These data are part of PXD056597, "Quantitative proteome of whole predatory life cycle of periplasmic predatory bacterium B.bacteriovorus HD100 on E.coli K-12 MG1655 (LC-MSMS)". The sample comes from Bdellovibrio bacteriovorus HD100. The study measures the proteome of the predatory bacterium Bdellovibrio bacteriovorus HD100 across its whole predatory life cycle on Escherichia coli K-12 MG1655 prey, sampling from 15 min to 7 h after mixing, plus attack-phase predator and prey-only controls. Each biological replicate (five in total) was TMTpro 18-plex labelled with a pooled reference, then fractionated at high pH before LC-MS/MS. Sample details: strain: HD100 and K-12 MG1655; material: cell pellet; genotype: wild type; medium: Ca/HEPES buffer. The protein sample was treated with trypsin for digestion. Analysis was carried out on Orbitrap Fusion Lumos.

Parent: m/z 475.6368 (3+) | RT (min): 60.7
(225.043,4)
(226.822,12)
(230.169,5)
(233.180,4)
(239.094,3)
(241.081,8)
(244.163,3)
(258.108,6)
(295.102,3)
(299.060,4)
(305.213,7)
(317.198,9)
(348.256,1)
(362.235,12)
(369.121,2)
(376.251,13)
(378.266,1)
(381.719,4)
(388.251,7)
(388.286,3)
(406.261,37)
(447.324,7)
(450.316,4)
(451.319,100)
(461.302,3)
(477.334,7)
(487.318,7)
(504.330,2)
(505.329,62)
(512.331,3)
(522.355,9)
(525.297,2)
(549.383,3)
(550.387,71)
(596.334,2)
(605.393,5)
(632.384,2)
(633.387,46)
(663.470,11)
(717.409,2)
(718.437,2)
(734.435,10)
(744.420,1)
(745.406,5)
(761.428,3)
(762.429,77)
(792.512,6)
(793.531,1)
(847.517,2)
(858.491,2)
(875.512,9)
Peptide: (+304.21)-TVQELVK(+304.21)
Match probability: 0.99
PTMs: a TMTpro tag on the N-terminus and a TMTpro tag on K7 | Elemental formula: C52[13C]14H115N11[15N]4O18 | Cleavages seen: 6 of 6 | Protein: Putative lactoylglutathione lyase (Bd2520, Q6MK89) | Protein positions: 78-84 | Observed mass: 1423.889 Da
Assignments: 258.108 (QE internal); 305.213 (tag ion); 378.266 (a1); 388.251 (y4-NH3 2+); 406.261 (b1); 451.319 (y1); 477.334 (a2); 487.318 (b2-H2O); 505.329 (b2); 550.387 (y2); 605.393 (a3); 633.387 (b3); 663.470 (y3); 734.435 (a4); 744.420 (b4-H2O); 745.406 (b4-NH3); 762.429 (b4); 792.512 (y4); 847.517 (a5); 858.491 (b5-NH3); 875.512 (b5)